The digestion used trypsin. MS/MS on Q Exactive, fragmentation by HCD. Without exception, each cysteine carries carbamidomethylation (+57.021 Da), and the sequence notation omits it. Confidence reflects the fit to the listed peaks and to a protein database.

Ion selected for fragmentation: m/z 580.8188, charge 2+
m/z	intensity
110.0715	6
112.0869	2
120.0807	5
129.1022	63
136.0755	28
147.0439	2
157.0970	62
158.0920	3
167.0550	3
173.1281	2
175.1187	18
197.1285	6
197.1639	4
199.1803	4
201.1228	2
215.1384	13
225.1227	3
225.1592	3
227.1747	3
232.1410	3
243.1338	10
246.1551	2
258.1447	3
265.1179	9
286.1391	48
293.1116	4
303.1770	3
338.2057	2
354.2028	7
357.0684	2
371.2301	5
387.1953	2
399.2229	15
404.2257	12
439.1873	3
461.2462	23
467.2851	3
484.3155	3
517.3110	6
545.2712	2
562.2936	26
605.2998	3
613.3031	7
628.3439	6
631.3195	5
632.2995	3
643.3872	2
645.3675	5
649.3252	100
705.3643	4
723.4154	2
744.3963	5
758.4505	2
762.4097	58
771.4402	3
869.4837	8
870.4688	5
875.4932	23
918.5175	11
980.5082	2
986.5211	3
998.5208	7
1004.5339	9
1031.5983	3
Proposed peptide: GVELLSTGGTAR
P(correct): 99%
Calculated monoisotopic mass: 1159.6197 Da
Precursor error: +2.9 ppm
Explained intensity: 75%
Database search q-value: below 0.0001
Order not fixed by the main ion series: G1-V2, G9-T10
Interpreted peaks:
mz,ion
649.3252,y7
129.1022,a2
157.0970,b2
762.4097,y8
286.1391,b3
562.2936,y6
461.2462,y5
875.4932,y9
175.1187,y1
399.2229,b4
215.1384,internal-EL-CO
404.2257,y4
243.1338,internal-EL
1004.5339,y10
631.3195,y7-H2O
371.2301,a4
744.3963,y8-H2O
199.1803,internal-LL-CO
632.2995,y7-NH3
986.5211,b11
225.1227,internal-EL-H2O
158.0920,y1-NH3
258.1447,a3
227.1747,internal-LL
246.1551,y2
201.1228,internal-LS
387.1953,y4-NH3
173.1281,internal-LS-CO
112.0869,imm. R-NH3
545.2712,y6-NH3